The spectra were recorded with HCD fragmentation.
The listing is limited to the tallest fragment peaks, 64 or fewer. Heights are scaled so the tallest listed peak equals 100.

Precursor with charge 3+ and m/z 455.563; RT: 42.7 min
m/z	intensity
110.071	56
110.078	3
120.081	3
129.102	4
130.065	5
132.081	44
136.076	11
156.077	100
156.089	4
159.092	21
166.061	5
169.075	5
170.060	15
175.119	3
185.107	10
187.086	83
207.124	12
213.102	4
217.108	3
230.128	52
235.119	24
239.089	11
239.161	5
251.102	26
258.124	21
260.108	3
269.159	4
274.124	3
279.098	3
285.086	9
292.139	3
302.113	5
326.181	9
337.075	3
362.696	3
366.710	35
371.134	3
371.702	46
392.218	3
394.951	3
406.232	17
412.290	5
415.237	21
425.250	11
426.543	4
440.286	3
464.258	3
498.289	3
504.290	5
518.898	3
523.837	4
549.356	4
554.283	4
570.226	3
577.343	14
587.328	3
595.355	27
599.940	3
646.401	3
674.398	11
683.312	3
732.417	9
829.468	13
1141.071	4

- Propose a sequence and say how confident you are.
    AWDYPHGLVGLH (98%)

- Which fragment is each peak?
  - y1, 156.08
- H immonium, 110.07
- a2, 230.13
- y7^2, 366.71
- y6, 595.36
- DY-28 internal, 251.10
- PH internal, 235.12
- W immonium, 159.09
- y8^2, 415.24
- b2, 258.12
- y8, 829.47
- PH-28 internal, 207.12
- Y immonium, 136.08
- y4, 425.25
- y3, 326.18
- y7, 732.42
- PHGLV internal, 504.29
- WD internal, 302.11
- y10^2, 554.28
- y2, 269.16
- PHG internal, 292.14
- DY internal, 279.10

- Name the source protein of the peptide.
  Ubl carboxyl-terminal hydrolase 18 (USP18, Q9UMW8), residues 47 to 58.

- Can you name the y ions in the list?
  y1, y2, y3, y4, y6, y7, y8 and y10.

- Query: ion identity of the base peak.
  The m/z 156.077 peak is y1, meaning the last residue (H), charge 1+.

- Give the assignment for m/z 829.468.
  The signal at m/z 829.468 corresponds to y8, namely the last 8 residues (PHGLVGLH), charge 1+.